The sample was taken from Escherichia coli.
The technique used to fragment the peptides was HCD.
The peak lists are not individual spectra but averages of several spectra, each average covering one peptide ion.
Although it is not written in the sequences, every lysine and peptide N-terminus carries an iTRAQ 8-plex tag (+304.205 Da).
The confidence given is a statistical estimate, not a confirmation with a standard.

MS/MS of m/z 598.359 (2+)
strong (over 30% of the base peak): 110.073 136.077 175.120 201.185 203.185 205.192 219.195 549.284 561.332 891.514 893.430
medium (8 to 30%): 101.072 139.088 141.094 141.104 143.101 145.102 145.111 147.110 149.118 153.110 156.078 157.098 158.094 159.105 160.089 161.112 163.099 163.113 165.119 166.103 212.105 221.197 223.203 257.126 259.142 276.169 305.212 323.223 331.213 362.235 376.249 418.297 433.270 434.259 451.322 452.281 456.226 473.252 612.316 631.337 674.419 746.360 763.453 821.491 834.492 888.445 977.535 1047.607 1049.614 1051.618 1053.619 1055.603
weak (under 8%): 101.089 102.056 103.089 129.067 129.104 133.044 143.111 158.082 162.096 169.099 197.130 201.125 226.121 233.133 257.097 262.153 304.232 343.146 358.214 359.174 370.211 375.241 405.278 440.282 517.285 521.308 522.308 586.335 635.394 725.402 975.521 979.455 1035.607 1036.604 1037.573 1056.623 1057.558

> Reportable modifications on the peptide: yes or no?
No, none.

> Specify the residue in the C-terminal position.
That is arginine (R).

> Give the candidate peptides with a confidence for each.
GAQLFVTR (0.99)

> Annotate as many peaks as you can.
175.120: y1
276.169: y2
375.241: y3
522.308: y4
635.394: y5
763.453: y6
834.492: y7
362.235: b1
433.270: b2
561.332: b3
674.419: b4
821.491: b5
158.094: y1-NH3
259.142: y2-NH3
358.214: y3-NH3
405.278: a2
101.072: Q immonium
305.212: whole tag

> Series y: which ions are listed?
y1, y2, y3, y4, y5, y6 and y7.

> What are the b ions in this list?
b1, b2, b3, b4 and b5.

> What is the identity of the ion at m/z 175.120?
The m/z 175.120 peak is y1, meaning the last residue (R), charge 1+.

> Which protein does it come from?
Transcription termination/antitermination protein NusA (nusA, P0AFF6), residues 192 to 199.